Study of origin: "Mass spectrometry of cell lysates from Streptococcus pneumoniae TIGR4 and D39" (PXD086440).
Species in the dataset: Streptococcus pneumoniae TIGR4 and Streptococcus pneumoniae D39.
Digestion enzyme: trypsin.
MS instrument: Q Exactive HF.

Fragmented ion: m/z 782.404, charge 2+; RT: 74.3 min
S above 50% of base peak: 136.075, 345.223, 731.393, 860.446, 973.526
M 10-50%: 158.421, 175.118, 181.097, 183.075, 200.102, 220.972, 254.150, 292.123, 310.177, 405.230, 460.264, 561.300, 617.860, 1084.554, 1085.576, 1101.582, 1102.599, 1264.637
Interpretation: ADLYQLEGLTDVAR
Certainty: 99%
Modifications: none
Chemical formula: C68H110N18O24
Calculated monoisotopic mass: 1562.7940 Da
Intensity explained: 67%
Cleavages seen: 8 of 13
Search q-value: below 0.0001
Protein match: TPR domain protein (SPD_1331, A0A0H2ZNR7)
Species: Streptococcus pneumoniae
Neutral mass: 1562.793 Da
Matched peaks:
136.075	immonium Y
175.118	y1
345.223	y3
561.300	y5
731.393	y7
860.446	y8
973.526	y9
1084.554	y10-NH3
1101.582	y10
1264.637	y11